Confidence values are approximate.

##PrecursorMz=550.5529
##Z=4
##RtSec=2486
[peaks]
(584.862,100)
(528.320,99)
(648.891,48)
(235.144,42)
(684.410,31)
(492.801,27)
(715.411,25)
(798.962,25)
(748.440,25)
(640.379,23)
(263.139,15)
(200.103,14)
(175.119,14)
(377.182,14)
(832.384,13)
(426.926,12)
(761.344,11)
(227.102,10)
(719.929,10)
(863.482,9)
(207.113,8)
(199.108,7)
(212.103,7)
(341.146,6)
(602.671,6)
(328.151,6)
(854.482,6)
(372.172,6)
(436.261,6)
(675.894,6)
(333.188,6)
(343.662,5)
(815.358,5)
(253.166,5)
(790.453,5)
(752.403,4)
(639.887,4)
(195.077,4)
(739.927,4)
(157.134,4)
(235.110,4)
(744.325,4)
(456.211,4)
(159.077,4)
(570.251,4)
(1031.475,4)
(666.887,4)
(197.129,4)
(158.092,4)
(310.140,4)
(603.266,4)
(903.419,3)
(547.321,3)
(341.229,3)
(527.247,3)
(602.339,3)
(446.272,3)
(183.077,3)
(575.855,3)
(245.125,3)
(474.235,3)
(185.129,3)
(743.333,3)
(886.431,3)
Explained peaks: y1 +R (175.119), y3 +AS (333.188), y4 +L (446.272), y5 +T (547.321), y7 +PA (715.411), y8++ +R (436.261), y9++ +L (492.801), y10++ +A (528.320), y11++ +L (584.862), y12++ +Q (648.891), y13++ +A (684.410), y14++ +A (719.929), y15++ +G (748.440), y16++ +T (798.962), y17++ +E (863.482), b2 +YV (263.139), b3 +N (377.182), b4 +P (474.235), b7 +ETG (761.344), b8 +A (832.384), b9 +A (903.419), b10 +Q (1031.475), y1-NH3 (158.092), y8-NH3 (854.482), y11-H2O++ (575.855), y12-H2O++ (639.887), y12-NH3++ (640.379), y13-NH3++ (675.894), y15-NH3++ (739.927), y16-NH3++ (790.453), b7-H2O (743.333), b7-NH3 (744.325), b8-NH3 (815.358), a2 (235.144), int(LA-CO) (157.134), int(TG) (159.077), int(LA) (185.129), int(PE-CO) (199.108), int(AQ) (200.103), int(NP) (212.103), int(PE) (227.102), int(PET-H2O) (310.140), int(PET) (328.151), int(NPE) (341.146), int(ALR) (341.229), int(PETGA) (456.211), int(PETGAA) (527.247)
Match: YVNPETGAAQLALRPATLASR
Assignment confidence: 0.99
Explained intensity: 89%
Backbone bonds with an ion: 17 of 20
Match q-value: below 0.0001
Neutral mass: 2198.182 Da

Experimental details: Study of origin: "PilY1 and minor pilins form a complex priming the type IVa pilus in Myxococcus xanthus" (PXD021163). The sample was sourced from Myxococcus xanthus DK 1622. The sample: strain: DK1622 derivative. The digest was prepared with trypsin. The measurements were made on Q Exactive.